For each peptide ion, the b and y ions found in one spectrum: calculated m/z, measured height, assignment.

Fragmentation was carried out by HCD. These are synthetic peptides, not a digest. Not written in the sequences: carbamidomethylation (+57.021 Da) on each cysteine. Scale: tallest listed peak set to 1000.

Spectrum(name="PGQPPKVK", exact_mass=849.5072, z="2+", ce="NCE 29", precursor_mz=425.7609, m_z=[147.113, 155.081, 246.181, 283.140, 284.694, 303.174, 352.708, 374.276, 380.193, 471.329, 477.246, 568.382, 605.341, 696.440, 704.409, 753.462], rel_int=[140, 110, 70, 380, 20, 10, 20, 20, 60, 120, 20, 1000, 30, 30, 30, 330], assignment=["y1", "b2", "y2", "b3", "y5 2+", "b6 2+", "b7 2+", "y3", "b4", "y4", "b5", "y5", "b6", "y6", "b7", "y7"])

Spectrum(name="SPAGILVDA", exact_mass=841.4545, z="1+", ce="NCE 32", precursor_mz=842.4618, m_z=[185.092, 205.082, 256.129, 304.150, 313.151, 426.235, 539.319, 638.387, 753.414], rel_int=[130, 50, 150, 30, 890, 1000, 550, 160, 100], assignment=["b2", "y2", "b3", "y3", "b4", "b5", "b6", "b7", "b8"])

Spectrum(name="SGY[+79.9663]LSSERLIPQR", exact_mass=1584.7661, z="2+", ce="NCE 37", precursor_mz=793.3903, m_z=[145.061, 175.119, 303.178, 388.090, 391.753, 400.230, 456.275, 480.695, 499.791, 501.174, 513.314, 537.237, 543.307, 588.207, 599.849, 626.398, 721.364, 749.874, 782.500, 804.281, 960.382, 1073.466, 1085.606, 1186.550, 1283.603, 1411.662], rel_int=[20, 430, 40, 500, 160, 1000, 50, 30, 130, 90, 180, 20, 200, 30, 130, 150, 20, 20, 30, 10, 120, 150, 10, 290, 10, 60], assignment=["b2", "y1", "y2", "b3", "y6 2+", "y3", "y7 2+", "b8 2+", "y8 2+", "b4", "y4", "b9 2+", "y9 2+", "b5", "y10 2+", "y5", "y11 2+", "y12 2+", "y6", "b7", "b8", "b9", "y9", "b10", "b11", "b12"])

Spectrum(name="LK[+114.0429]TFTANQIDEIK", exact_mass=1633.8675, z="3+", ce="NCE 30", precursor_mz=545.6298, m_z=[147.113, 260.197, 309.179, 353.200, 356.229, 373.208, 388.719, 389.239, 430.230, 445.740, 457.277, 504.266, 509.769, 516.272, 604.345, 617.350, 705.393, 745.409, 761.399, 776.430, 859.452, 890.473, 930.489, 1018.532, 1031.537], rel_int=[250, 340, 20, 50, 150, 20, 30, 120, 50, 90, 100, 1000, 100, 20, 190, 830, 320, 280, 20, 350, 330, 80, 90, 60, 30], assignment=["y1", "y2", "y5 2+", "b5 2+", "b2", "y6 2+", "b6 2+", "y3", "y7 2+", "b7 2+", "b3", "y4", "b8 2+", "y9 2+", "b4", "y5", "b5", "y6", "y12 2+", "b6", "y7", "b7", "y8", "b8", "y9"])

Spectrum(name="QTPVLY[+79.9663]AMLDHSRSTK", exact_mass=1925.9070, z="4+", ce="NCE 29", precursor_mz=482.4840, m_z=[147.113, 230.114, 358.196, 415.709, 426.235, 472.251, 501.234, 537.772, 539.319, 566.608, 573.290, 694.805, 715.385, 751.347, 800.881, 830.411], rel_int=[240, 200, 330, 390, 200, 810, 400, 670, 170, 800, 970, 1000, 300, 600, 160, 190], assignment=["y1", "b2", "y6 2+", "y7 2+", "b4", "y8 2+", "y12 3+", "y9 2+", "b5", "y14 3+", "y10 2+", "y11 2+", "y6", "y12 2+", "y13 2+", "y7"])